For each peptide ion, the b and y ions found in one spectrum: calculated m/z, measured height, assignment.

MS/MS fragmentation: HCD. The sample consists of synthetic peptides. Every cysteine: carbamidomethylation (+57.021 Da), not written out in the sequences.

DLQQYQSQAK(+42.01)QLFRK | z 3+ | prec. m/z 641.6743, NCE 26
229.118|0.210 b2
303.214|0.030 y2
346.216|0.010 y5++
357.177|0.110 b3
431.269|0.010 y6++
450.282|0.040 y3
466.787|0.020 y7++
485.235|0.050 b4
530.817|0.040 y8++
563.366|0.030 y4
574.333|0.240 y9++
638.362|0.340 y10++
648.299|0.020 b5
691.425|0.050 y5
719.894|0.880 y11++
783.923|1.000 y12++
847.952|0.690 y13++
861.531|0.040 y6
932.568|0.050 y7
1060.626|0.020 y8
1147.658|0.060 y9
1275.717|0.020 y10
1438.780|0.010 y11

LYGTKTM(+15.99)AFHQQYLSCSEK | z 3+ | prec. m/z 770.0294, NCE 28
147.113|0.265 y1
277.155|0.353 b2
334.176|0.088 b3
363.187|0.118 y3
435.224|0.088 b4
583.787|0.088 b10++
610.250|0.265 y5
640.290|0.265 y10++
647.816|0.235 b11++
711.845|0.177 b12++
713.825|0.059 y11++
723.334|0.177 y6
873.385|0.382 y14++
886.398|0.353 y7
937.432|0.235 y15++
987.956|0.059 y16++
1014.456|0.294 y8
1016.467|0.941 y17++
1016.966|1.000 b17++
1029.507|0.088 b9
1097.998|0.177 y18++
1142.515|0.265 y9

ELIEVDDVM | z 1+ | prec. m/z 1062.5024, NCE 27
249.127|0.040 y2
356.218|0.520 b3
485.261|1.000 b4
578.249|0.080 y5
584.329|0.450 b5
699.356|0.210 b6
707.292|0.050 y6
814.383|0.690 b7
913.451|0.200 b8

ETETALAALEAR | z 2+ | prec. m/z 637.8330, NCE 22
175.119|0.030 y1
231.098|0.140 b2
246.156|0.120 y2
360.140|0.080 b3
375.199|0.220 y3
458.267|0.030 y9++
461.188|0.070 b4
488.283|0.310 y4
522.788|0.050 y10++
532.225|0.160 b5
559.320|0.630 y5
573.312|0.030 y11++
630.357|1.000 y6
645.309|0.140 b6
716.346|0.090 b7
743.441|0.790 y7
787.383|0.070 b8
814.478|0.320 y8
900.467|0.030 b9
915.526|0.250 y9
1029.510|0.020 b10
1044.568|0.170 y10

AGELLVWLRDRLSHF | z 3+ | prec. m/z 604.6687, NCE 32
129.066|0.220 b2
166.086|0.200 y1
258.108|0.340 b3
303.145|0.030 y2
371.193|0.090 b4
484.277|0.030 b5
522.291|0.050 y8++
615.331|0.200 y9++
659.362|0.040 y5
664.865|0.510 y10++
721.407|1.000 y11++
777.949|0.860 y12++
823.960|0.120 b14++
842.470|0.380 y13++
870.981|0.850 y14++

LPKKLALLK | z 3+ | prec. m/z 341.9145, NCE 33
147.113|1.000 y1
211.144|0.100 b2
260.197|0.500 y2
326.231|0.140 b6++
339.239|0.050 b3
373.281|0.230 y3
382.773|0.040 b7++
407.300|0.110 y7++
444.318|0.390 y4
455.826|0.300 y8++
467.334|0.130 b4
557.402|0.390 y5
580.418|0.050 b5
651.455|0.280 b6
685.497|0.740 y6
764.539|0.090 b7
813.592|0.360 y7

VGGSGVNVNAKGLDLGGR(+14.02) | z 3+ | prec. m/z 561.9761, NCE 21
157.097|0.130 b2
214.119|0.050 b3
301.151|0.060 b4
303.178|0.020 y3
358.172|0.030 b5
415.248|0.020 y8++
416.262|0.030 y4
450.767|0.010 y9++
457.241|0.040 b6
507.788|0.060 y10++
531.289|0.040 y5
557.322|0.050 y11++
577.320|0.020 b13++
614.344|0.260 y12++
634.833|0.030 b14++
663.878|0.110 y13++
692.389|0.330 y14++
701.394|0.040 y7
735.905|0.150 y15++
764.416|0.590 y16++
784.395|0.030 b9
792.926|1.000 y17++

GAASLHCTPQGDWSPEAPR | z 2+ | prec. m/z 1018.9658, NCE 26
272.172|0.185 y2
343.209|0.259 y3
537.278|0.444 b6
569.304|0.444 y5
656.336|0.148 y6
697.309|0.444 b7
798.356|0.556 b8
819.360|0.815 y14++
842.416|0.519 y7
875.902|0.185 y15++
919.418|0.259 y16++
954.937|0.259 y17++
1014.464|0.111 y9
1023.468|0.037 b10
1195.516|0.407 b12
1239.575|1.000 y11
1340.623|0.519 y12
1381.595|0.111 b13
1468.627|0.222 b14
1500.654|0.556 y13
1637.713|0.185 y14
1694.723|0.037 b16
1765.760|0.111 b17

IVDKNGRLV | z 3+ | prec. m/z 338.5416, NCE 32
118.086|0.040 y1
213.160|0.020 b2
231.170|0.030 y2
285.666|0.030 b5++
343.719|0.180 y6++
387.271|0.020 y3
392.227|0.050 b7++
401.233|0.210 y7++
444.293|0.350 y4
450.767|0.060 y8++
558.336|1.000 y5
570.325|0.010 b5
686.431|0.290 y6
783.447|0.030 b7
801.458|0.240 y7